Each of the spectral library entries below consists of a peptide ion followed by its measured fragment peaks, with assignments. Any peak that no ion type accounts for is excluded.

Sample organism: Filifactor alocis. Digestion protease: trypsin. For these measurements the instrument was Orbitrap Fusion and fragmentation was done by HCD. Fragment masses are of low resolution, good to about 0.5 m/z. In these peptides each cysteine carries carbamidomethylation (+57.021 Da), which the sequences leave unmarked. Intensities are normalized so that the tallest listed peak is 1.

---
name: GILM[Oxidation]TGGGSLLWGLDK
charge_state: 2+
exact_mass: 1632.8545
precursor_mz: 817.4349
mass: [1203.5,1102.5,432.2,1204.5,618.3,284.1,262.2,1045.5,988.4,143.1,1103.5,171.1,931.4,1350.6,731.4,147.1,431.3,1046.4,844.5,532.2]
ab: [1.000,0.977,0.658,0.531,0.472,0.355,0.341,0.300,0.280,0.249,0.248,0.210,0.194,0.180,0.174,0.173,0.166,0.156,0.128,0.125]
ann: ["y_12+","y_11+","y_4+","y_12+ iso1","y_5+","b_3+","y_2+","y_10+","y_9+","a_2+","y_11+ iso1","b_2+","y_8+","y_13+","y_6+","y_1+","b_4+","y_10+ iso1","y_7+","b_5+"]
Certainty: near certain, 99%

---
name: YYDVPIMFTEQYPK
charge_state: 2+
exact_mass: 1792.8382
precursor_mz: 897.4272
mass: [442.1,1253.4,1254.5,299.1,443.1,327.0,1043.4,513.3,627.4,912.4,1044.5,1156.5,407.1,244.0,535.3,765.3,147.0,638.2,1467.5,1157.4]
ab: [1.000,0.975,0.687,0.358,0.291,0.277,0.212,0.143,0.141,0.109,0.098,0.090,0.083,0.069,0.057,0.050,0.047,0.043,0.038,0.034]
ann: ["b_3+","y_10+","y_10+ iso1","a_2+","b_3+ iso1","b_2+","y_8+","y_8-H2O++ or a_4+","y_10++","y_7+","y_8+ iso1","y_9+","y_3+","y_2+","y_4+","y_6+","y_1+","b_5+","y_12+","y_9+ iso1"]
Certainty: near certain, 99%

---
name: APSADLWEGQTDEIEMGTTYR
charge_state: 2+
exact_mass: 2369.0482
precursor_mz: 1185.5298
mass: [1500.6,1629.7,1501.5,870.3,857.2,1315.4,597.2,1630.5,442.2,527.3,555.2,741.3,1316.5,728.2,1177.4,1099.5,871.4,1176.6,1150.1,1055.4,439.1,723.3,256.2,1214.5,908.6,424.2,713.3,556.3,970.4,1100.4,169.1,299.2,1443.5,742.2,159.0,1815.6,338.2,443.1,858.2,1513.5,1798.7,175.0,598.3]
ab: [1.000,0.795,0.761,0.695,0.651,0.650,0.483,0.477,0.476,0.465,0.455,0.439,0.422,0.371,0.358,0.357,0.311,0.297,0.273,0.271,0.249,0.234,0.234,0.233,0.231,0.228,0.225,0.221,0.186,0.178,0.159,0.159,0.159,0.142,0.133,0.132,0.131,0.131,0.124,0.123,0.121,0.120,0.119]
ann: ["y_13+","y_14+","y_13+ iso1","b_8+","y_7+","y_11+","y_5+","y_14+ iso1","b_5+","a_6+","b_6+","b_7+","y_11+ iso1","y_6+","p-NH3++","y_9+","b_8+ iso1","p-H2O++","y_20++","b_10+","y_3+","b_7-H2O+","b_3+","y_10+","y_15++","b_5-H2O+","a_7+","b_6+ iso1","y_8+","y_9+ iso1","b_2+","a_4+","y_12+","b_7+ iso1","Imm-W","y_15+","y_2+","b_5+ iso1","y_7+ iso1","b_14+","y_15-NH3+","y_1+","y_5+ iso1"]
Certainty: very likely, 95%